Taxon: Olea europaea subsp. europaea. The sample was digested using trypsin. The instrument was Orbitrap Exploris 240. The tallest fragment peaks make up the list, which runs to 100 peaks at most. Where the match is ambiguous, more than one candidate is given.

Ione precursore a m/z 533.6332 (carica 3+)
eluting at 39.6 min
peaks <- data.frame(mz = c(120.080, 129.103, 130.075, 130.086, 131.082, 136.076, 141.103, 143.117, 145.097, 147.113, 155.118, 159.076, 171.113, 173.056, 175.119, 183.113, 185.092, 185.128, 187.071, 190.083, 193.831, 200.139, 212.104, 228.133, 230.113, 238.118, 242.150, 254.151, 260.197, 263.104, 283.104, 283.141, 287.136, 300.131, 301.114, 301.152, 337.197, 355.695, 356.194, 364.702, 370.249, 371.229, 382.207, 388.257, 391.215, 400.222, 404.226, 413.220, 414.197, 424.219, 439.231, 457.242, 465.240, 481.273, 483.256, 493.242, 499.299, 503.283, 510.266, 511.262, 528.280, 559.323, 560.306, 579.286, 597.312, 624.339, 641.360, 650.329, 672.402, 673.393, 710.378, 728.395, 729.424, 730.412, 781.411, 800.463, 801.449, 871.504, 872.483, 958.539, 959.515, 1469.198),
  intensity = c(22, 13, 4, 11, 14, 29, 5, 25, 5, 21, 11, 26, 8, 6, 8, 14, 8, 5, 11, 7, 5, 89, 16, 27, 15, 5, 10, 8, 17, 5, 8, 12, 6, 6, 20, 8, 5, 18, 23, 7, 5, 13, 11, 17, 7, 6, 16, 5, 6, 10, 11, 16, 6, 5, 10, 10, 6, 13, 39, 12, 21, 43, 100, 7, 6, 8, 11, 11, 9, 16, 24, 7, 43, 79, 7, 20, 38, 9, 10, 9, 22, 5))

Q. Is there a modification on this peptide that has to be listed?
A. Negative.

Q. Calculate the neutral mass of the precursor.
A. The m/z less the proton mass (1.00728), all multiplied by 3, is 1597.878 Da.

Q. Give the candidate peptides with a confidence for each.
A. NIQTAISAAGLGNQIK
P(correct): 0.99

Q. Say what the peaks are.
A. 200.139 = a2+ | 729.424 = y7+ | 559.323 = y5+ | 510.266 = b5-H2O+ | 228.133 = b2+ | 710.378 = b7-H2O+ | 356.194 = b3+ | 528.280 = b5+ | 147.113 = y1+ | 800.463 = y8+ | 260.197 = y2+ | 388.257 = y3+ | 457.242 = b4+ | 212.104 = SAA-H2O internal | 230.113 = SAA internal | 129.103 = y1-H2O+ | 371.229 = y3-NH3+ | 283.141 = QTA-H2O internal | 439.231 = b4-H2O+ | 641.360 = b6+ | 130.086 = y1-NH3+ | 242.150 = AGL internal | 871.504 = y9+ | 958.539 = y10+ | 672.402 = y6+ | 301.152 = QTA internal | 624.339 = b6-NH3+ | 728.395 = b7+ | 781.411 = b8-H2O+ | 287.136 = SAAG internal | 300.131 = GNQ internal | 370.249 = y3-H2O+

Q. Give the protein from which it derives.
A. Glucan endo-1,3-beta-glucosidase, acidic-like (OLEA9_A106246, A0A8S0UQC7), residues 143 to 158 (not unique: other genes encoding it, 1).